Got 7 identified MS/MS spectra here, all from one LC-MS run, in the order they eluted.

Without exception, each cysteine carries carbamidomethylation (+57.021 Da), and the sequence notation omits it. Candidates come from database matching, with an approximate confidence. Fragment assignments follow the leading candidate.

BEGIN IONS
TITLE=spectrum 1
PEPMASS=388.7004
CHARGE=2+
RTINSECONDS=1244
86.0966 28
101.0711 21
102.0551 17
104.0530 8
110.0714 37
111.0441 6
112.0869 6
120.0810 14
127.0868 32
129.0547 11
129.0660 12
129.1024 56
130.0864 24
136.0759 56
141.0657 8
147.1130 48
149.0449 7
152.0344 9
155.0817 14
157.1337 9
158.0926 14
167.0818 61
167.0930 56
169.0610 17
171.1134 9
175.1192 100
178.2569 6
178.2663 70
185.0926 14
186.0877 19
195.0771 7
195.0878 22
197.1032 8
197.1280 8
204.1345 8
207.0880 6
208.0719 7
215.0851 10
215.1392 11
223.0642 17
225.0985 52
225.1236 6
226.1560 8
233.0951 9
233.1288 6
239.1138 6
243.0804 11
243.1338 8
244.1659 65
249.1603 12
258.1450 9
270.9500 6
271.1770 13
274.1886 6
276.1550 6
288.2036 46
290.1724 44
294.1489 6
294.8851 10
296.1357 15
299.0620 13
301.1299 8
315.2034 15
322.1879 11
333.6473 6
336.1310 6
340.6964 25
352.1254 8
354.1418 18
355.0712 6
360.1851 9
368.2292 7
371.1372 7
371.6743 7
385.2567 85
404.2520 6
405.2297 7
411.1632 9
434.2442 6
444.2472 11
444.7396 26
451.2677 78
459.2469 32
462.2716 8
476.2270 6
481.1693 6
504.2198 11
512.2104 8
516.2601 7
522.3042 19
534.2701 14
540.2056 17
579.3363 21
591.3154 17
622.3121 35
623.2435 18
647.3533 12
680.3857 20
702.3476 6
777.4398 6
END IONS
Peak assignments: immonium Q (101.07); immonium E (102.06); immonium F (120.08); y1-H2O (129.10); y1-NH3 (130.09); y1 (147.11); a2 (158.09); b2-NH3 (169.06); b2 (186.09); y2-H2O (226.16); y2 (244.17); y3 (315.20); y4 (462.27); y5 (591.32); y6-NH3 (702.35)
Best match: GQEFAPK
Match confidence: fairly high, 90%
Modified residues: none
Elemental formula: C35H53N9O11
Monoisotopic mass: 775.3865 Da
Precursor mass error: -0.3 ppm
Backbone bonds with an ion: 5 of 6
Neutral mass: 775.386 Da

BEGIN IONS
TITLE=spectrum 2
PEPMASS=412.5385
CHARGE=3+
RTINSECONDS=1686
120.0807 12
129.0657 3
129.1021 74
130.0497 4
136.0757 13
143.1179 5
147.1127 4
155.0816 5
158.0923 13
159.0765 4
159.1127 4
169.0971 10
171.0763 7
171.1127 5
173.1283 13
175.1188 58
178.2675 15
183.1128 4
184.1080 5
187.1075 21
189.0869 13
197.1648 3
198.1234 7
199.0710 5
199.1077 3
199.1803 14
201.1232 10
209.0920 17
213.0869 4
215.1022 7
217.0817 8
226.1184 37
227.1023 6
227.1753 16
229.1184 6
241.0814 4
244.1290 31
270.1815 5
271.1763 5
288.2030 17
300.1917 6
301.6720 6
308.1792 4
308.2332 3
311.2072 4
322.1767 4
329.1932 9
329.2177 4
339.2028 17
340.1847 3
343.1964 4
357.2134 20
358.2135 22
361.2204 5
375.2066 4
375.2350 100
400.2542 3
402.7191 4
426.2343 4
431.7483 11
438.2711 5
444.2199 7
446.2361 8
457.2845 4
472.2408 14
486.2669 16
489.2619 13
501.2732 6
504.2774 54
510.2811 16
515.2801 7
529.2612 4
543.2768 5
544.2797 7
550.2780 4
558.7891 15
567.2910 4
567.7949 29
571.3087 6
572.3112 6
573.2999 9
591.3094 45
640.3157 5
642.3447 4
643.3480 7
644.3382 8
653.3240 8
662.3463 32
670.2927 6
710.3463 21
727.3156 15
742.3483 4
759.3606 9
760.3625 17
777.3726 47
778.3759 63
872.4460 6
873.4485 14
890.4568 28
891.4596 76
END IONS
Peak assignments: immonium F (120.08); y1-NH3 (158.09); y1 (175.12); b2-H2O (241.08); y5++ (301.67); y6++ (358.21); y7++ (431.75); b7++ (444.22); y4 (446.24); y8++ (489.26)
Best match: EEDFIRPSSR
Match confidence: fairly high, 90%
Modified residues: none
Elemental formula: C52H82N16O19
Monoisotopic mass: 1234.5942 Da
Precursor mass error: -0.4 ppm
Backbone bonds with an ion: 7 of 9
Neutral mass: 1234.594 Da
Apparently also in the isolation window: VDKLDASESLR (3+), giving b2 (215.10); y2 (288.20); b3 (343.20); y3 (375.24); y4 (504.28); b5 (571.31); y5 (591.31); b6 (642.34); y6 (662.35); y7 (777.37); y8 (890.46)

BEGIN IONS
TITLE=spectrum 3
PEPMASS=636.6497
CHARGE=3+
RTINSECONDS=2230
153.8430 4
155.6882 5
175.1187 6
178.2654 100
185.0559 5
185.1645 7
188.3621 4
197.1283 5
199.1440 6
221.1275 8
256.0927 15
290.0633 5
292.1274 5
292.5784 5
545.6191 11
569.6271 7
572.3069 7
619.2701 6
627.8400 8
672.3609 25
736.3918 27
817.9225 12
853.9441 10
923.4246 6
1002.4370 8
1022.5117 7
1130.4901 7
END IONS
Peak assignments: y1 (175.12); b2-H2O (185.06); b3-H2O (256.09); y14+++ (545.62); y10++ (572.31); y12++ (672.36); y13++ (736.39); y14++ (817.92)
Best match: DSAYQSIAHYRPVSASR
Match confidence: fairly high, 90%
Modified residues: none
Elemental formula: C82H126N26O27
Monoisotopic mass: 1906.9286 Da
Precursor mass error: -0.7 ppm
Backbone bonds with an ion: 5 of 16
Neutral mass: 1906.927 Da

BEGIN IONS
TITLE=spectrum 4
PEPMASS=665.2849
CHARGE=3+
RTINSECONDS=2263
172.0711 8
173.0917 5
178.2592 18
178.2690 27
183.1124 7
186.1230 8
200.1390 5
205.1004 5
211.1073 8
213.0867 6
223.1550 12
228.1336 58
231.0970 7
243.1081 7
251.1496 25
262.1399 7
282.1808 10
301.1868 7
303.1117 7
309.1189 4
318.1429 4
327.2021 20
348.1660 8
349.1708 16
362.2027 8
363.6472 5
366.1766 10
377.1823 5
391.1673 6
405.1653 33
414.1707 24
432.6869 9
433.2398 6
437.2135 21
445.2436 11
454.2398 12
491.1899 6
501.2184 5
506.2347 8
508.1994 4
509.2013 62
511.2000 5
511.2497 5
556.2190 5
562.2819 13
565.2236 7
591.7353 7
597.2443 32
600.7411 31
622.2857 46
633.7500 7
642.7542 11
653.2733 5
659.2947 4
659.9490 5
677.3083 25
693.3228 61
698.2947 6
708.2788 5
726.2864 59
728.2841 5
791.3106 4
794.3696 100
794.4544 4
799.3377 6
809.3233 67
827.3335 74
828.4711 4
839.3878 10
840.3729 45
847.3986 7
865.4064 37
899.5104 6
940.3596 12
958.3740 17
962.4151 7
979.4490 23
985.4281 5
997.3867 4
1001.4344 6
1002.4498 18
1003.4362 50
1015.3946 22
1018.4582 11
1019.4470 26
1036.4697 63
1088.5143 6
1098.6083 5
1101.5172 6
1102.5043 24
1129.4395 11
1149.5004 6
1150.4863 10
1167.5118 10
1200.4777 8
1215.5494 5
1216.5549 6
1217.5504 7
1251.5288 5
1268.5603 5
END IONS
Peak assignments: int GN (172.07); int AT (173.09); int ET-H2O (213.09); a2 (223.16); int ET (231.10); int GNA (243.11); b2 (251.15); y2 (262.14); int MGN (303.11); b3-H2O (348.17); y3 (349.17); b6++ (363.65); b3 (366.18); b7-H2O++ (405.17); b7++ (414.17); b4 (437.21); y4-H2O (491.19); b9++ (508.20); y4 (509.20); b10-H2O++ (556.22); b10++ (565.22); b11-H2O++ (591.74); b5 (597.24); b11++ (600.74); y5 (622.29); b12-NH3++ (642.75); y6 (693.32); a6 (698.29); b6-H2O (708.28); b6 (726.29); y7 (794.37); a7 (799.34); b7-H2O (809.32); b7 (827.33); y8-H2O (847.40); y8 (865.41); b8-H2O (940.36); b8 (958.37); y9-NH3 (962.42); y9 (979.45); b9-H2O (997.39); b9 (1015.39); y10-H2O (1018.46); y10-NH3 (1019.45); y10 (1036.47); b10 (1129.44); y11-H2O (1149.50); y11-NH3 (1150.49); y11 (1167.51); b11 (1200.48); y12-NH3 (1251.53); y12 (1268.56)
Best match: HLDACETMGNATAICSDK
Match confidence: high, 99%
Modified residues: only the fixed ones
Elemental formula: C78H128N24O31S3
Monoisotopic mass: 1992.8339 Da
Precursor mass error: -0.5 ppm
Backbone bonds with an ion: 15 of 17
Neutral mass: 1992.833 Da

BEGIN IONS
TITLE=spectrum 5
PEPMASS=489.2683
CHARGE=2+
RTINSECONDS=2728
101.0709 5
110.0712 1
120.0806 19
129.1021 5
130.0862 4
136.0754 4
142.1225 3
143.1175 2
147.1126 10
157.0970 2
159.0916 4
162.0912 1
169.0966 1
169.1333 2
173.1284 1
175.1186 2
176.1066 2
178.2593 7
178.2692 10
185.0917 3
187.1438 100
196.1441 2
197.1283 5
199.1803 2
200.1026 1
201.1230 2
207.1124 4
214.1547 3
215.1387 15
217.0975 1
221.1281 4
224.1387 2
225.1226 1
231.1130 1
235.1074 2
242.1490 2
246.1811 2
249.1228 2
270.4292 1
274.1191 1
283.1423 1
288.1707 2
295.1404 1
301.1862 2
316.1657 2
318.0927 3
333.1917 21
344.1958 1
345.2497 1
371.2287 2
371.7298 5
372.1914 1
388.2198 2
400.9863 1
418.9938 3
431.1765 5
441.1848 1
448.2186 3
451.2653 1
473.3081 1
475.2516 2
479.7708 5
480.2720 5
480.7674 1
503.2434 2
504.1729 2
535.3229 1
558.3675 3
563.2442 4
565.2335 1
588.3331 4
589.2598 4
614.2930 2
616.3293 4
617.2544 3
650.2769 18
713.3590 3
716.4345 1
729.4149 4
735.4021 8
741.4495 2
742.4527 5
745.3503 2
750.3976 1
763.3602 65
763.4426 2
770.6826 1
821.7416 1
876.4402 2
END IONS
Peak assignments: immonium F (120.08); y1-H2O (129.10); y1-NH3 (130.09); y1 (147.11); a2 (221.13); b2-H2O (231.11); b2 (249.12); y3 (301.19); b3-H2O (344.20); y4 (388.22); y5 (503.24); y6 (616.33); y7 (729.41)
Best match: FTILDSPGK
Match confidence: fairly high, 90%
Modified residues: none
Elemental formula: C45H72N10O14
Monoisotopic mass: 976.5229 Da
Precursor mass error: -0.9 ppm
Backbone bonds with an ion: 6 of 8
Neutral mass: 976.522 Da
Apparently also in the isolation window: TILSDDWK (2+), giving b2 (215.14); y2 (333.19); y3 (448.22); y4 (563.24); y5 (650.28); y6 (763.36); y7 (876.44)

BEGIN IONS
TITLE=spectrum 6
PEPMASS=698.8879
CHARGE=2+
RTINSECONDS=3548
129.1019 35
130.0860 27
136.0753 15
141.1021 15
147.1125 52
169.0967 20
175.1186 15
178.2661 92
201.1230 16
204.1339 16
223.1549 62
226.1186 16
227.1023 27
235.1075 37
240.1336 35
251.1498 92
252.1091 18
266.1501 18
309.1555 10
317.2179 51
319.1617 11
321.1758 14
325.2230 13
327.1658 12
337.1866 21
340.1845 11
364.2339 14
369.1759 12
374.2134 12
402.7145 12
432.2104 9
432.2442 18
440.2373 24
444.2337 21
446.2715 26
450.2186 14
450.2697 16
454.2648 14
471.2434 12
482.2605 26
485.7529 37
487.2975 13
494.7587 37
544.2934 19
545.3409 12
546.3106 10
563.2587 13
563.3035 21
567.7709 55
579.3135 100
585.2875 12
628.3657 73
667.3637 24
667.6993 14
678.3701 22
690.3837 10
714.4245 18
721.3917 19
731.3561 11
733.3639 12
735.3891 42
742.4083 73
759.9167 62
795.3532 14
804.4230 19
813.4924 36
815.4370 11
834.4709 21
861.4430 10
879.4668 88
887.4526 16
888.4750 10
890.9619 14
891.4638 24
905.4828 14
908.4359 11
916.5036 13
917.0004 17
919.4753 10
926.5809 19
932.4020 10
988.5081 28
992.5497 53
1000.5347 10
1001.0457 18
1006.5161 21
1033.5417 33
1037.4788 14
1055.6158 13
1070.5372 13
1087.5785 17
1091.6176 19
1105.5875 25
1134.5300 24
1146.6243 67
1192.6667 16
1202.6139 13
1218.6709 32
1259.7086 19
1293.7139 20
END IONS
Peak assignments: y1-H2O (129.10); y1-NH3 (130.09); y1 (147.11); a2 (223.15); b2 (251.15); y3 (321.18); b3 (364.23); y4-H2O (432.21); y4 (450.22); y5 (563.30); b6 (721.39); b7 (834.47); y9 (1033.54); y10 (1146.62); y11 (1259.71)
Best match: HLIEDLIIESSK
Match confidence: high, 99%
Modified residues: none
Elemental formula: C62H105N15O21
Monoisotopic mass: 1395.7609 Da
Precursor mass error: +0.2 ppm
Backbone bonds with an ion: 8 of 11
Neutral mass: 1395.761 Da
Apparently also in the isolation window: VDQEIVNIIQAR (2+), giving y1 (175.12); y3 (374.21); y4 (487.30); b5 (585.29); y6 (714.42); y7 (813.49); y8 (926.58); y9 (1055.62)

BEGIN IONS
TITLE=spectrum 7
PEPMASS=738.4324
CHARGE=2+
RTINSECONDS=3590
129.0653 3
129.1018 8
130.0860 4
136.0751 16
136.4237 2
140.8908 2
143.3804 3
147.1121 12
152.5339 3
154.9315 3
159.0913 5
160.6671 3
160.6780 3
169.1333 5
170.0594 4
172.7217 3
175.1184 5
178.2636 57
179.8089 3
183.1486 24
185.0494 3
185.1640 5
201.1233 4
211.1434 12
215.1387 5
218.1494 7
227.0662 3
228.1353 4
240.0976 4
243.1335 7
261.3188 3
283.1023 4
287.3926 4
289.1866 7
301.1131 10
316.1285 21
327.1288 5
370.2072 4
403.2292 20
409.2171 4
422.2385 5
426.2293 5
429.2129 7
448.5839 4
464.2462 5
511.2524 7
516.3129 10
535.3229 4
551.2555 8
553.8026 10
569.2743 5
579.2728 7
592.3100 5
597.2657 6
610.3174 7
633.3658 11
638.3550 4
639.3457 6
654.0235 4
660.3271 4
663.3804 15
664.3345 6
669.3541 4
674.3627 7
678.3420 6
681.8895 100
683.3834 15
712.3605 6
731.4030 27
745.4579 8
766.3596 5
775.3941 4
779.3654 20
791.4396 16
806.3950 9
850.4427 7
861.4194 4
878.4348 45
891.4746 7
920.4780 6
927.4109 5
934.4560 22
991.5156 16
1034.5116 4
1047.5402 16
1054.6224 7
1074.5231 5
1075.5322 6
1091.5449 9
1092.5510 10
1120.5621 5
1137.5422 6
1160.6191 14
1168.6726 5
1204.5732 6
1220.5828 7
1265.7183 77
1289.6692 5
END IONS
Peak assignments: y1 (175.12); a2 (183.15); b2 (211.14); b5 (422.24); int PGGPLL (535.32); y13++ (633.37); y14++ (681.89); y7 (731.40); b8 (745.46); y10 (1054.62); y12 (1168.67); y13 (1265.72)
Best match: LPPGGPLLPSASLTR
Match confidence: fairly high, 90%
Modified residues: none
Elemental formula: C67H114N18O19
Monoisotopic mass: 1474.8508 Da
Precursor mass error: -0.3 ppm
Backbone bonds with an ion: 6 of 14
Neutral mass: 1474.850 Da
Apparently also in the isolation window: LGEHNIDVLEGNEQFINAAK (3+), giving y1 (147.11); y2 (218.15); y3 (289.19); y4 (403.23); y5 (516.31); b5 (551.26); y6 (663.38); b7 (779.37); y7 (791.44); b8 (878.43); y8 (920.48); b9 (991.52); y10 (1091.54); b10 (1120.56); y11 (1220.58)

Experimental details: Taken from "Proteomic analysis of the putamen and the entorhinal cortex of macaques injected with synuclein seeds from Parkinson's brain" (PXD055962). Putamen and entorhinal cortex patches lysed in RIPA; 5 µg protein short SDS-PAGE, in-gel trypsin digestion, peptide extraction; label-free LC-MS/MS on Orbitrap Fusion Lumos. The sample: organism: Papio (baboon). Protease for the digest: trypsin. Fragmentation was carried out by HCD, with Orbitrap Fusion Lumos as the instrument.